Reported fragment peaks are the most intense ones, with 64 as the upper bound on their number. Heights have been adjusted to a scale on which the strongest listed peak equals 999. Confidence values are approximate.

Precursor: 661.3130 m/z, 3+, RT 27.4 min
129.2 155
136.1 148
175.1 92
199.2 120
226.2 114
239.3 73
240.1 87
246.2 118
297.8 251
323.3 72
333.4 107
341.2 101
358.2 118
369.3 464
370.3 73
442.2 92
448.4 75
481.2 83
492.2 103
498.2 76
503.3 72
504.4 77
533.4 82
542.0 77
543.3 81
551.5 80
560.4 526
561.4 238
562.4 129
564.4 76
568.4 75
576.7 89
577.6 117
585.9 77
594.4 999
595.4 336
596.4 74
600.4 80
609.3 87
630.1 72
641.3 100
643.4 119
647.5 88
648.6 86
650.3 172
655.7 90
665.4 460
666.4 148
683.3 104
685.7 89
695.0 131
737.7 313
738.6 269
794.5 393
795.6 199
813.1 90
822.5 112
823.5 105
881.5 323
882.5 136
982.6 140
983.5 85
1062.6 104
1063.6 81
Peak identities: y1 175.1, y3 369.3, y5 594.4, y5²⁺ 297.8, y6 665.4, y6²⁺ 333.4, y7 794.5, y8 881.5, y9 982.6, y17²⁺ 813.1, b2²⁺ 129.2, b3 358.2, b12²⁺ 551.5, b15²⁺ 695.0, b2-H2O 239.3, b2-NH3 240.1, b3-NH3 341.2, b6-H2O 609.3, b10-H2O²⁺ 448.4, b13-H2O²⁺ 585.9, y3 isotope 370.3, y5 isotope 595.4, y7 isotope 795.6, y8 isotope 882.5, y9 isotope 983.5
What it could be:
1) QKTPGN(deam)GDGGSTSEAPQPPR 80%
2) QKTPGNGDGGSTSEAPQ(deam)PPR 5%
Protein match: Mortality factor 4-like protein 2 (MORF4L2, Q15014) | Protein positions: 80-99

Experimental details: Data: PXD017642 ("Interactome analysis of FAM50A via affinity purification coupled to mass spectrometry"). Taxonomy: Homo sapiens. Proteins were digested with trypsin. For these measurements the instrument was Orbitrap Fusion and fragmentation was done by HCD. Fragment m/z values are accurate only to about 0.5.